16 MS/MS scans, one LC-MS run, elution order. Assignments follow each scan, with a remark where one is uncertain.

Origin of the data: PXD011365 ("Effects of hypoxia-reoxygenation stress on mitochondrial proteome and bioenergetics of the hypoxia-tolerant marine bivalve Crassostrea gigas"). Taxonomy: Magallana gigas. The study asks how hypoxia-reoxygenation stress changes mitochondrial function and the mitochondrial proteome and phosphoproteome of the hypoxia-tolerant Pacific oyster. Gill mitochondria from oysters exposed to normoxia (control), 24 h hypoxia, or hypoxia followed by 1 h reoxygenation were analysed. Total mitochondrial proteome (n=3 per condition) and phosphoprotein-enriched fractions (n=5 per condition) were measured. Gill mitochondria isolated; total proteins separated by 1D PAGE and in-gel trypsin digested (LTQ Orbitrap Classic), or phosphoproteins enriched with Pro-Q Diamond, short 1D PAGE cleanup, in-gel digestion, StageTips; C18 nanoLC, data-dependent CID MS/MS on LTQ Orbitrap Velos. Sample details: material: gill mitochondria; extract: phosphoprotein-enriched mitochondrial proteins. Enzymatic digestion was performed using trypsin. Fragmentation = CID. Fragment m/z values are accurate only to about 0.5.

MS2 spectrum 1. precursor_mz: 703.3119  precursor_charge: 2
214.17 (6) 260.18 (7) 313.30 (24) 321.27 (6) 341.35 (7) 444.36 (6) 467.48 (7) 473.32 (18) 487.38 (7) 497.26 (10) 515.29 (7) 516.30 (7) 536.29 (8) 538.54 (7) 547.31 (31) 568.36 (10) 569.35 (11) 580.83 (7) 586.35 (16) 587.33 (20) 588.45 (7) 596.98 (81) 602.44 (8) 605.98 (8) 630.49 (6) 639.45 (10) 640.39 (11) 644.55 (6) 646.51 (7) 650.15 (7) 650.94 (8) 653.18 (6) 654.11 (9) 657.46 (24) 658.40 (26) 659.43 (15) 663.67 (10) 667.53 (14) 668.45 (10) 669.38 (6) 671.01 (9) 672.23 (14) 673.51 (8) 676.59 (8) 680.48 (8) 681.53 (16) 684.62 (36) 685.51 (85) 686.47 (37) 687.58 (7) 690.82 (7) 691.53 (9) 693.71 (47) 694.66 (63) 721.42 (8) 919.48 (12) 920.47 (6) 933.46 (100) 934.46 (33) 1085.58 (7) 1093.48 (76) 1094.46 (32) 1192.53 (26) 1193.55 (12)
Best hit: NVVC(+57.02)PDGQSQC(+71.04)K
Reliability: likely
Identified fragments:
  214.17 b2
  313.30 b3
  321.27 y2
  467.48 y8(2+)
  473.32 b4
  536.29 y4
  547.31 y9(2+)
  596.98 y10(2+)
  685.51 b6
  686.47 b6+i
  694.66 p-18(2+)
  721.42 y6
  933.46 y8
  934.46 y8+i
  1085.58 b10
  1093.48 y9
  1094.46 y9+i
  1192.53 y10
  1193.55 y10+i

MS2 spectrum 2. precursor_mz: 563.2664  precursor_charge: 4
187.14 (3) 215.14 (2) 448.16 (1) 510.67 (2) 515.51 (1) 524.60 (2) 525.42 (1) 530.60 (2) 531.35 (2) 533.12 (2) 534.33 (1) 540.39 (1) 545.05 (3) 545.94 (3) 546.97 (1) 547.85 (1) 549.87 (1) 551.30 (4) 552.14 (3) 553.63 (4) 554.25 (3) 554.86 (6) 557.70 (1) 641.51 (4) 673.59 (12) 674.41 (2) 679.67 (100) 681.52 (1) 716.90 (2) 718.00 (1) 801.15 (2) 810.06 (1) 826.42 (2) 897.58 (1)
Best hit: TIN(+0.98)TDRNSQGKEDASVQEEK
Reliability: possible
Could also be: TINTDRN(+0.98)SQGKEDASVQEEK (unlikely)
Identified fragments for the first candidate:
  187.14 a2
  545.05 b10(2+)
  545.94 b5
  546.97 b5+i
  673.59 b12(2+) or y18-18(3+)
  679.67 y18(3+)

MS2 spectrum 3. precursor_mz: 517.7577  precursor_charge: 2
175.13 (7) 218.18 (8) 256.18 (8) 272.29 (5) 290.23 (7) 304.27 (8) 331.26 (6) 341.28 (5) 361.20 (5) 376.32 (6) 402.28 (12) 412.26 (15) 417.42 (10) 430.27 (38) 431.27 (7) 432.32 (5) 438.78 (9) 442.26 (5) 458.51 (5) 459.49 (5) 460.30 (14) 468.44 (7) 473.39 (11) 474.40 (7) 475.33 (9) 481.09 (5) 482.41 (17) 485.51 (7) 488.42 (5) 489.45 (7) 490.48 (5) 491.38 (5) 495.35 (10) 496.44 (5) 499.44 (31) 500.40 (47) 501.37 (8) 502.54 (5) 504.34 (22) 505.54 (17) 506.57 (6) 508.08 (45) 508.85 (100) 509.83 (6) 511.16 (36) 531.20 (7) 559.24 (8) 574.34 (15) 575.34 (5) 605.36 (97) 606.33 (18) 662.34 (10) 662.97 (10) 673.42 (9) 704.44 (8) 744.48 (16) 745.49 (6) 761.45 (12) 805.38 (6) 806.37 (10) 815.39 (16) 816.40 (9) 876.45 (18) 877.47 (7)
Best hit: ASN(+0.98)GVTSIER
Reliability: confident
PTMs: deamidation on N3 | Chemical formula: C41H71N13O18 | Theoretical neutral mass: 1033.5040 Da | Bonds covered: 9 of 9
Identified fragments:
  175.13 y1
  256.18 b3-18
  304.27 y2
  331.26 b4
  402.28 a5
  412.26 b5-18
  417.42 y3
  430.27 b5
  431.27 b5+i
  438.78 y8(2+)
  473.39 y9-18(2+)
  482.41 y9(2+)
  504.34 y4
  508.85 p-18(2+)
  531.20 b6
  605.36 y5
  606.33 y5+i
  704.44 y6
  744.48 y7-17
  745.49 y7-17+i
  761.45 y7
  876.45 y8
  877.47 y8+i

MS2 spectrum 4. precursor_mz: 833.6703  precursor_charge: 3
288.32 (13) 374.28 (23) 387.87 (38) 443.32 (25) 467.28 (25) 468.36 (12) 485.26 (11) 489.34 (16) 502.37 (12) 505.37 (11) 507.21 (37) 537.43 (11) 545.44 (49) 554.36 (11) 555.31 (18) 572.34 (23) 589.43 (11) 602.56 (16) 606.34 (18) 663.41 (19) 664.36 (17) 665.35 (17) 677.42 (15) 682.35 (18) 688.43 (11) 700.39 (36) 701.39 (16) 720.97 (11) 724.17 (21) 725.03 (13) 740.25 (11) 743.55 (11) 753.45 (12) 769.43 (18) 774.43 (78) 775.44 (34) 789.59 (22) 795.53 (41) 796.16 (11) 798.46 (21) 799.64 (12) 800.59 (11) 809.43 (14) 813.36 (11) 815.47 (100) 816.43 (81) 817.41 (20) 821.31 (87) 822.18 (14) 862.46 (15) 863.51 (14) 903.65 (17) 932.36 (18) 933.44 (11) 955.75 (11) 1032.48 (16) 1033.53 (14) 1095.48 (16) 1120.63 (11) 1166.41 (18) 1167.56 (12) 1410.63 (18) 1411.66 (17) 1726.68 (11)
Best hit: DTEEDRGEYAEN(+0.98)GEEPGDDKSR
Reliability: probable
PTMs: deamidation on N12 | Chemical formula: C98H147N29O48 | Theoretical neutral mass: 2497.9953 Da | Bonds covered: 10 of 21
Identified fragments:
  387.87 y7(2+)
  505.37 y4
  545.44 y10(2+)
  572.34 b5-18
  677.42 y6
  774.43 y7
  775.44 y7+i
  795.53 y21(3+)
  903.65 y8 or b16-17(2+)
  932.36 b8
  933.44 b8+i
  955.75 y17(2+)
  1032.48 y9
  1095.48 b9
  1166.41 b10
  1167.56 b10+i
  1410.63 b12
  1411.66 b12+i

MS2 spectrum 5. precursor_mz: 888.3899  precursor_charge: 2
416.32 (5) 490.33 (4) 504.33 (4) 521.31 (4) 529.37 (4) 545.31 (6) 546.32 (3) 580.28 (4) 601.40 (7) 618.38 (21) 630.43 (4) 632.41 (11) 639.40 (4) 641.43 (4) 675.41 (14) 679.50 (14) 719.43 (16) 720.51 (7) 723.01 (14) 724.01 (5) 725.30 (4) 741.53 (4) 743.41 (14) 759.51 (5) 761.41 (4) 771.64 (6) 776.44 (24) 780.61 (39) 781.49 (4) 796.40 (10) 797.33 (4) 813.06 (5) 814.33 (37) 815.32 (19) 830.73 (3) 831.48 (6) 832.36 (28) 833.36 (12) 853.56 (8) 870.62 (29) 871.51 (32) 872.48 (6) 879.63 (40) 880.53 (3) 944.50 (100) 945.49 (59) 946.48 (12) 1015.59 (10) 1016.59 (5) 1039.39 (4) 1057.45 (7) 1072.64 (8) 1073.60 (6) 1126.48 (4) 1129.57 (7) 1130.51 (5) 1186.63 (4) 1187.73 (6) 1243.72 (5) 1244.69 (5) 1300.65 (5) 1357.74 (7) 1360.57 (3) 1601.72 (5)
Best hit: DTN(+0.98)SGGGGGGAPQSSELQR
Reliability: confident
PTMs: deamidation on N3 | Chemical formula: C68H110N24O32 | Theoretical neutral mass: 1774.7718 Da | Bonds covered: 15 of 18
Identified fragments:
  416.32 y3
  545.31 y4
  632.41 y5
  679.50 y15(2+)
  719.43 y6
  720.51 y6+i
  723.01 y16(2+)
  743.41 b10-18
  761.41 b10
  780.61 y17(2+)
  814.33 b11-18
  832.36 b11
  833.36 b11+i
  879.63 p-18(2+)
  944.50 y8
  945.49 y8+i
  1015.59 y9
  1016.59 y9+i
  1039.39 b13-18
  1057.45 b13
  1072.64 y10
  1073.60 y10+i
  1126.48 b14-18
  1129.57 y11
  1130.51 y11+i
  1186.63 y12
  1243.72 y13
  1244.69 y13+i
  1300.65 y14
  1357.74 y15
  1360.57 b16
  1601.72 b18

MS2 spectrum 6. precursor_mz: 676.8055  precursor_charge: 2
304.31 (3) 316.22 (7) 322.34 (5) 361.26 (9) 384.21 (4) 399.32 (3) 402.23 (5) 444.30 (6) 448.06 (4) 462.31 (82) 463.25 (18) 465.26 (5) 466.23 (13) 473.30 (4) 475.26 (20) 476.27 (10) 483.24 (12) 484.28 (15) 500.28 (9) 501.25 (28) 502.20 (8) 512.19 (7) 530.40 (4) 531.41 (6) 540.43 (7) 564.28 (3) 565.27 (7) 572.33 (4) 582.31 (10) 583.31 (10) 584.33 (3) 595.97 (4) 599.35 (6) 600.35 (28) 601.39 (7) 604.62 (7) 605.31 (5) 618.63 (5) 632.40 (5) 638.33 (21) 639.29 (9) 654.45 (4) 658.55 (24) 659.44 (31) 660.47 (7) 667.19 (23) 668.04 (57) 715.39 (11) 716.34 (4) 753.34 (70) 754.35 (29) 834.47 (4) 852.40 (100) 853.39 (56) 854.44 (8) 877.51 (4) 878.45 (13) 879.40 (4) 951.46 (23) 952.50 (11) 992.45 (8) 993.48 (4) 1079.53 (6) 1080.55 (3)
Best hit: GSQ(+0.98)QVVDYNGER
Reliability: probable
Could also be: GSQQ(+0.98)VVDYNGER (unlikely)
PTMs: deamidation on Q3 | Chemical formula: C55H85N17O23 | Theoretical neutral mass: 1351.6004 Da | Bonds covered: 8 of 11
Identified fragments for the first candidate:
  304.31 y2
  361.26 y3
  384.21 b4-18
  402.23 b4
  473.30 a5
  475.26 y4
  483.24 b5-18
  484.28 b5-17
  501.25 b5
  502.20 b5+i
  540.43 y9(2+)
  572.33 a6
  582.31 b6-18
  600.35 b6
  601.39 b6+i
  638.33 y5
  639.29 y5+i
  668.04 p-18(2+)
  715.39 b7
  716.34 b7+i
  753.34 y6
  754.35 y6+i
  834.47 y7-18
  852.40 y7
  853.39 y7+i
  878.45 b8
  879.40 b8+i
  951.46 y8
  952.50 y8+i
  992.45 b9
  993.48 b9+i
  1079.53 y9
  1080.55 y9+i

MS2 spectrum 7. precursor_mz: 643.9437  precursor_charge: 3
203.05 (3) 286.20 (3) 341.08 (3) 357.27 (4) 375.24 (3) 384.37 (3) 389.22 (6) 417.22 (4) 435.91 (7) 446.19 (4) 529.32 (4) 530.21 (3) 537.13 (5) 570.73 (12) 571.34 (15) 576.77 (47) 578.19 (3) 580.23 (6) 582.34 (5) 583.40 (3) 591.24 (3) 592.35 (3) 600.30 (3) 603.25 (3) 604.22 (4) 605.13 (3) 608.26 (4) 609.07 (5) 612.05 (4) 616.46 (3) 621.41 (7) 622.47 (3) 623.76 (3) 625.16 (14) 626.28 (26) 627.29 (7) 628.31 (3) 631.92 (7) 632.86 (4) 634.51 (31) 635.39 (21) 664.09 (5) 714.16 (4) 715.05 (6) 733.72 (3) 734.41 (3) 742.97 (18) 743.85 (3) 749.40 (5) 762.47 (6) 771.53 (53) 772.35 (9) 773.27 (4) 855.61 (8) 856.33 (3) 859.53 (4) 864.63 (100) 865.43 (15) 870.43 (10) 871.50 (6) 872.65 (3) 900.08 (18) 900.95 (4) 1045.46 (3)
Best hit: MAWGGTYNANDGSASYHK
Reliability: confident
PTMs: none | Chemical formula: C83H116N24O28S | Theoretical neutral mass: 1928.8112 Da | Bonds covered: 5 of 17 | Termini: one end was not made by the enzyme
Identified fragments:
  203.05 b2
  389.22 b3
  446.19 b4
  570.73 y16-18(3+)
  576.77 y16(3+)
  604.22 b6
  742.97 y14(2+)
  771.53 y15(2+)
  864.63 y16(2+) or y8
  900.08 y17(2+)

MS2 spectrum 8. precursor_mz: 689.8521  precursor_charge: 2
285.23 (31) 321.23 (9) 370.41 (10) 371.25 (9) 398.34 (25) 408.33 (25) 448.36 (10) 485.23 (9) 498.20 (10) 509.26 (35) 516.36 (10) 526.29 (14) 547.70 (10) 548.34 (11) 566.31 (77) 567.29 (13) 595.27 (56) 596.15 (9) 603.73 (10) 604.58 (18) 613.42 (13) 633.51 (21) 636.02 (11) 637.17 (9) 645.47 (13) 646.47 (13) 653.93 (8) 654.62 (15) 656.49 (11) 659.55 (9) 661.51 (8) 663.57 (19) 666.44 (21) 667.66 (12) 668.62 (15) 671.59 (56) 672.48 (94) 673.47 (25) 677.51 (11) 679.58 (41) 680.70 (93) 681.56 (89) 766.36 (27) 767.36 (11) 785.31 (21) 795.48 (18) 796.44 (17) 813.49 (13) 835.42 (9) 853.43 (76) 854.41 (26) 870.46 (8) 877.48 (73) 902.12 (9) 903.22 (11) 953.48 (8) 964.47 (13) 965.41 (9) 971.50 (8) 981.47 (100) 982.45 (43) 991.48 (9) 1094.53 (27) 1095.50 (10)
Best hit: GNLIQSSIGTSC(+71.04)K
Reliability: likely
Identified fragments:
  285.23 b3
  321.23 y2
  398.34 b4
  408.33 y3
  509.26 y4
  526.29 b5
  566.31 y5
  567.29 y5+i
  604.58 y11(2+)
  613.42 b6
  679.58 y6
  680.70 p-18(2+)
  766.36 y7
  767.36 y7+i
  795.48 b8-18
  813.49 b8
  835.42 y8-18
  853.43 y8
  854.41 y8+i
  870.46 b9
  953.48 b10-18
  964.47 y9-17
  965.41 y9-17+i
  971.50 b10
  981.47 y9
  982.45 y9+i
  1094.53 y10
  1095.50 y10+i

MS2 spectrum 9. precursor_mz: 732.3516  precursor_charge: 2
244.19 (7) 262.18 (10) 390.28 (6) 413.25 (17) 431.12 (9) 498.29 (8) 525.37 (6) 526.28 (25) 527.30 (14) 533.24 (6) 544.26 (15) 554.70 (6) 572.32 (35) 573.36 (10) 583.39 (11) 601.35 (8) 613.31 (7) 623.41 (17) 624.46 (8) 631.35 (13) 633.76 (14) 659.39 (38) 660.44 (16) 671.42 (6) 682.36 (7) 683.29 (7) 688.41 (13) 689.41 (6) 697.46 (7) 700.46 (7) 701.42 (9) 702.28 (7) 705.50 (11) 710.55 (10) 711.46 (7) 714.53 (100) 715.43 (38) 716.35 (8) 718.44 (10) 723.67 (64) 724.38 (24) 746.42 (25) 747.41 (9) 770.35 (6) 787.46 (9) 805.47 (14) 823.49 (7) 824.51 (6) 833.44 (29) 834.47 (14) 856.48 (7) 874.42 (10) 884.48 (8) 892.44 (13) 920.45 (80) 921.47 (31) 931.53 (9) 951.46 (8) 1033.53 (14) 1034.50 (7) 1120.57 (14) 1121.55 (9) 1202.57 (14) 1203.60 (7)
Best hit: N(+0.98)DISISSSSPNVSR
Reliability: probable
PTMs: deamidation on N1 | Chemical formula: C58H98N18O26 | Theoretical neutral mass: 1462.6900 Da | Bonds covered: 8 of 13
Identified fragments:
  244.19 y2-18
  262.18 y2
  413.25 b4-18
  431.12 b4
  526.28 b5-18
  544.26 b5
  572.32 y5
  573.36 y5+i
  613.31 b6-18
  631.35 b6
  659.39 y6
  660.44 y6+i
  700.46 b7-18
  701.42 b7-17
  718.44 b7
  723.67 p-18(2+)
  746.42 y7
  747.41 y7+i
  787.46 b8-18
  805.47 b8
  833.44 y8
  834.47 y8+i
  874.42 b9-18
  892.44 b9
  920.45 y9
  921.47 y9+i
  1033.53 y10
  1034.50 y10+i
  1120.57 y11
  1121.55 y11+i
  1202.57 b12
  1203.60 b12+i

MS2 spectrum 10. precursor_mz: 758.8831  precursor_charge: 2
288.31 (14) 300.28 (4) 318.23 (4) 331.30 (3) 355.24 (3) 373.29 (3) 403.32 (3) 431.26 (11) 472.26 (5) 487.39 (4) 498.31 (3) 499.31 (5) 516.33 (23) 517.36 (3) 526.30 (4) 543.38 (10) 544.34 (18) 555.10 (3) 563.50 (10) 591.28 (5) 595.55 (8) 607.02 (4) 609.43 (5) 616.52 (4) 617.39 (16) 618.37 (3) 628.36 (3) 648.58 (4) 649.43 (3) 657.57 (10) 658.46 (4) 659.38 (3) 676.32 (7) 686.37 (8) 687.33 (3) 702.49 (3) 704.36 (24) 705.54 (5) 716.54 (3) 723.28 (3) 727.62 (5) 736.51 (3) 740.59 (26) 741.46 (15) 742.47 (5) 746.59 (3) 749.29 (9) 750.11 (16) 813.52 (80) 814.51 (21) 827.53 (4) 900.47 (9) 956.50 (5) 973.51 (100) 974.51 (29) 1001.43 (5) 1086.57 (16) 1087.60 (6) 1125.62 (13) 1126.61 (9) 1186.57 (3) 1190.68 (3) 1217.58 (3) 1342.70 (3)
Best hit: LGEMIC(+57.02)PVTGQGVR
Reliability: confident
PTMs: carbamidomethylation on C6 | Chemical formula: C63H109N19O20S2 | Theoretical neutral mass: 1515.7538 Da | Bonds covered: 10 of 13 | Termini: one end was not made by the enzyme
Identified fragments:
  300.28 b3
  331.30 y3
  403.32 a4
  431.26 b4
  487.39 y9(2+)
  498.31 y5-18
  499.31 y5-17
  516.33 y5
  517.36 y5+i
  526.30 b5-18
  544.34 b5
  609.43 y11(2+)
  617.39 y6
  618.37 y6+i
  676.32 a6
  686.37 b6-18
  702.49 y13(2+)
  704.36 b6
  705.54 b6+i
  716.54 y7
  750.11 p-18(2+)
  813.52 y8
  814.51 y8+i
  900.47 b8
  956.50 y9-17
  973.51 y9
  974.51 y9+i
  1001.43 b9
  1086.57 y10
  1087.60 y10+i
  1186.57 b11
  1217.58 y11
  1342.70 b13

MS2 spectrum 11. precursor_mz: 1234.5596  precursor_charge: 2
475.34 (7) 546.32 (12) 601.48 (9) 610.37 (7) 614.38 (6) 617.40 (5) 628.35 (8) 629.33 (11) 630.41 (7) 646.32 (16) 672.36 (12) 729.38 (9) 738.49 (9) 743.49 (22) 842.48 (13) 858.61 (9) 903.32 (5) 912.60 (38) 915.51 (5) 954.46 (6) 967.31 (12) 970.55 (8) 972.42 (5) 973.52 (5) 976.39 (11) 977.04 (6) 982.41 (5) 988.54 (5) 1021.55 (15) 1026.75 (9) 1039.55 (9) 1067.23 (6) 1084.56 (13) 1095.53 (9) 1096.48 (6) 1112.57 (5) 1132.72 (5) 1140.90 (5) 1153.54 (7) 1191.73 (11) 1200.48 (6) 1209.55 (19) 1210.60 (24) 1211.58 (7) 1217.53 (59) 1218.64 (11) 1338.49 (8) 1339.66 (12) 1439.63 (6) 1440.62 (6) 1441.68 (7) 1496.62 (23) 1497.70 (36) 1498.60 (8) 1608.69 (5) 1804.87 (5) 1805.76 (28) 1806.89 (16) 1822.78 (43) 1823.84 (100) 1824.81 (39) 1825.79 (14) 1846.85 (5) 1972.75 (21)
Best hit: STIDTQPTQGTEGGGGGGEDELFSK
Reliability: probable
PTMs: none | Chemical formula: C101H158N28O44 | Theoretical neutral mass: 2467.0987 Da | Bonds covered: 10 of 24 | Termini: one end was not made by the enzyme
Identified fragments:
  628.35 b6-18
  629.33 b6-17
  646.32 b6
  738.49 y6
  743.49 b7
  954.46 b9-18
  972.42 b9
  976.39 y20(2+)
  1021.55 y10-17
  1026.75 y21(2+)
  1095.53 y11
  1096.48 y11+i
  1112.57 b11-18
  1209.55 y13
  1338.49 y14
  1439.63 y15
  1440.62 y15+i
  1496.62 y16
  1804.87 y19-18
  1805.76 y19-17
  1806.89 y19-17+i
  1822.78 y19

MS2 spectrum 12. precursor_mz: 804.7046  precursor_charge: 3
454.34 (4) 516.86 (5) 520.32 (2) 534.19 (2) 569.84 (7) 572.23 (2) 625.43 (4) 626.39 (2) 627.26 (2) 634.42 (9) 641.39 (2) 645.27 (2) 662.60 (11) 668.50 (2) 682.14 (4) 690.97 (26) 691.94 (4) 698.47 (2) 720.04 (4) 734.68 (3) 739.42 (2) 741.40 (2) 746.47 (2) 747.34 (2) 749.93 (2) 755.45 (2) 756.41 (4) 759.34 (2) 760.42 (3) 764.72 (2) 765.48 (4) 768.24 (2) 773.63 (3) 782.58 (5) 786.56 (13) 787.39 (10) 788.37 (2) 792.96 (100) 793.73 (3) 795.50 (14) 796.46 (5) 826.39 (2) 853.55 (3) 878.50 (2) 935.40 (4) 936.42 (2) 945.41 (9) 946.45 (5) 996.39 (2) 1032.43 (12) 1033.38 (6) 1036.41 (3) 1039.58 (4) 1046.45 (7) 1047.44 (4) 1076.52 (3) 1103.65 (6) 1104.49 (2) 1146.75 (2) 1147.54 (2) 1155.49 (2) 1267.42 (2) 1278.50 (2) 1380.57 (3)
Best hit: SSHQANPGEMVEIPLNEDEKST
Reliability: probable
PTMs: none | Chemical formula: C99H158N28O40S | Theoretical neutral mass: 2411.0911 Da | Bonds covered: 5 of 21 | Termini: one end was not made by the enzyme
Identified fragments:
  516.86 y9(2+)
  569.84 b11(2+)
  634.42 b12(2+)
  690.97 b13(2+)
  935.40 y8
  936.42 y8+i
  1032.43 y9
  1033.38 y9+i
  1103.65 b20(2+)
  1267.42 b12
  1380.57 b13

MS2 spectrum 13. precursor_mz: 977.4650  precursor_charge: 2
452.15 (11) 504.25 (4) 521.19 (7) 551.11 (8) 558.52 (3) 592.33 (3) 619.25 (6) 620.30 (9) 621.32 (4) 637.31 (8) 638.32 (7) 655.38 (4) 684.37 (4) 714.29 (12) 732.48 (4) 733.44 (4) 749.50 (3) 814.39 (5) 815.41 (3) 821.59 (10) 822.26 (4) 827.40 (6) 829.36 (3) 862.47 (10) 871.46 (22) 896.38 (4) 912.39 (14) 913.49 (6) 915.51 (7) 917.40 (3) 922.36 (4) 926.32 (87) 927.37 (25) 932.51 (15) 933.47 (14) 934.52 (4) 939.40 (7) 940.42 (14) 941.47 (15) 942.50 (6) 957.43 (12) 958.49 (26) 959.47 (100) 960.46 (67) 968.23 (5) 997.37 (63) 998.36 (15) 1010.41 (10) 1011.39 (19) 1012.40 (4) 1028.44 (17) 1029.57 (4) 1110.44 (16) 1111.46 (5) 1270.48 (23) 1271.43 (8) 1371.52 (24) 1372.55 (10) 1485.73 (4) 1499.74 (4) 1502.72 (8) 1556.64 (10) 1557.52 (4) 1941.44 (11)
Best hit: LVNAGQTC(+57.02)IAPDYVMC(+71.04)K
Reliability: likely
Identified fragments:
  452.15 y3
  551.11 y4
  684.37 b7
  714.29 y5
  814.39 y14(2+)
  827.40 b8-17
  829.36 y6
  862.47 y15-18(2+)
  871.46 y15(2+)
  926.32 y7
  927.37 y7+i
  939.40 b9-18
  940.42 b9-17
  957.43 b9
  997.37 y8
  998.36 y8+i
  1010.41 b10-18
  1011.39 b10-17
  1012.40 b10-17+i
  1028.44 b10
  1029.57 b10+i
  1110.44 y9
  1111.46 y9+i
  1270.48 y10
  1271.43 y10+i
  1371.52 y11
  1372.55 y11+i
  1485.73 b14-17
  1499.74 y12
  1502.72 b14
  1556.64 y13
  1557.52 y13+i

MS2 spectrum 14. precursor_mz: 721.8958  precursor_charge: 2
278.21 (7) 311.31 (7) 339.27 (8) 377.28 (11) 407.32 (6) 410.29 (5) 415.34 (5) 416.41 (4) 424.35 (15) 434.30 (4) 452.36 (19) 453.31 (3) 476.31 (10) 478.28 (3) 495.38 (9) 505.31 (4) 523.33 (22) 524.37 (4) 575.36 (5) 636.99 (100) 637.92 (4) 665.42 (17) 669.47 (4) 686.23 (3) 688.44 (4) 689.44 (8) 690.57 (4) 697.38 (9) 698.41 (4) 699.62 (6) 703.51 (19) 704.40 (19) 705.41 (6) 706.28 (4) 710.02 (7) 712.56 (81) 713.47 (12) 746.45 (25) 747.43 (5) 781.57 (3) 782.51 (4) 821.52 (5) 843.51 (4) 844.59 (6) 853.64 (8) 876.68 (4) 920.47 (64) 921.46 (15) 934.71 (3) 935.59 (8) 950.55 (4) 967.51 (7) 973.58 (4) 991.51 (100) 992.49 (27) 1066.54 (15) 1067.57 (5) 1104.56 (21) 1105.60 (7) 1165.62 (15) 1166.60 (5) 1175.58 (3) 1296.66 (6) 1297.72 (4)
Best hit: LGPALAC(+71.04)GNVVVMK
Reliability: probable
PTMs: propionamide on C7 | Chemical formula: C63H111N17O17S2 | Theoretical neutral mass: 1441.7785 Da | Bonds covered: 13 of 13
Identified fragments:
  278.21 y2
  311.31 a4
  339.27 b4
  377.28 y3
  424.35 a5
  434.30 b5-18
  452.36 b5
  453.31 b5+i
  476.31 y4
  495.38 a6
  505.31 b6-18
  523.33 b6
  524.37 b6+i
  575.36 y5
  636.99 y12(2+)
  665.42 y13(2+)
  669.47 a7
  689.44 y6
  690.57 y6+i
  697.38 b7
  698.41 b7+i
  712.56 p-18(2+)
  746.45 y7
  747.43 y7+i
  920.47 y8
  921.46 y8+i
  950.55 b10-17
  967.51 b10
  991.51 y9
  992.49 y9+i
  1066.54 b11
  1067.57 b11+i
  1104.56 y10
  1105.60 y10+i
  1165.62 b12
  1166.60 b12+i
  1175.58 y11
  1296.66 b13
  1297.72 b13+i

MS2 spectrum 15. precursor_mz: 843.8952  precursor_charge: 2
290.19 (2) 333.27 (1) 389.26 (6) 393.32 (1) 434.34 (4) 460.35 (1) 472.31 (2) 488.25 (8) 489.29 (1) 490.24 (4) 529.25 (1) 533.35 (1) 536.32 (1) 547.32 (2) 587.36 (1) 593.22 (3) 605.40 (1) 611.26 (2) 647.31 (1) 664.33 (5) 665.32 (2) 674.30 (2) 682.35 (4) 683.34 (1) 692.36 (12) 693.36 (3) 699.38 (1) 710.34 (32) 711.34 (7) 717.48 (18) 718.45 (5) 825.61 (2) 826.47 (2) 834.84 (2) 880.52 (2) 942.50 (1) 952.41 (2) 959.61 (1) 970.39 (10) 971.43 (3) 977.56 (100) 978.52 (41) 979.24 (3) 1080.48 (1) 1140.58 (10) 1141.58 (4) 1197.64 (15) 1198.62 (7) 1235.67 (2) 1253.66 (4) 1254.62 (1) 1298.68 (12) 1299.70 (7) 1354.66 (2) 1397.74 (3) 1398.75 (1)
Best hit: no confident match

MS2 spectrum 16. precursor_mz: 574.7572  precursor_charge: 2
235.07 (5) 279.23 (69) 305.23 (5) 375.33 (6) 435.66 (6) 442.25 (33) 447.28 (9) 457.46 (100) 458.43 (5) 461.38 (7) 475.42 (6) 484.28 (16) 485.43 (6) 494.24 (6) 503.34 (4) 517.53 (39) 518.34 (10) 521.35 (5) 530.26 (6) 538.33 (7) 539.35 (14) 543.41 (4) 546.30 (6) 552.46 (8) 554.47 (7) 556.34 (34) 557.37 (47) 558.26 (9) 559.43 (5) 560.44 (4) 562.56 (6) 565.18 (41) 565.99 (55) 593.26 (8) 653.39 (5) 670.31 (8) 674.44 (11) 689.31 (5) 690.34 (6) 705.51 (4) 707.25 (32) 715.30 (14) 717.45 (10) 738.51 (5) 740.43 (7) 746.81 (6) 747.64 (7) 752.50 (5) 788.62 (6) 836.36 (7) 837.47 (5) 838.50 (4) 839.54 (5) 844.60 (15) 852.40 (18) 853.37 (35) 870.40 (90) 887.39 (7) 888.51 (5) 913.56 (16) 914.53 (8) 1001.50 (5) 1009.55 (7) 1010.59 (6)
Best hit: MFSLNNYPY
Reliability: confident
PTMs: none | Chemical formula: C54H73N11O15S | Theoretical neutral mass: 1147.5008 Da | Bonds covered: 4 of 8 | Termini: one end was not made by the enzyme
Identified fragments:
  279.23 y2 or b2
  442.25 y3
  556.34 y4
  565.99 p-18(2+)
  593.26 b5
  653.39 y5-17
  670.31 y5
  689.31 b6-18
  690.34 b6-17
  707.25 b6
  852.40 b7-18 or y7-18
  853.37 b7-17 or y7-17
  870.40 y7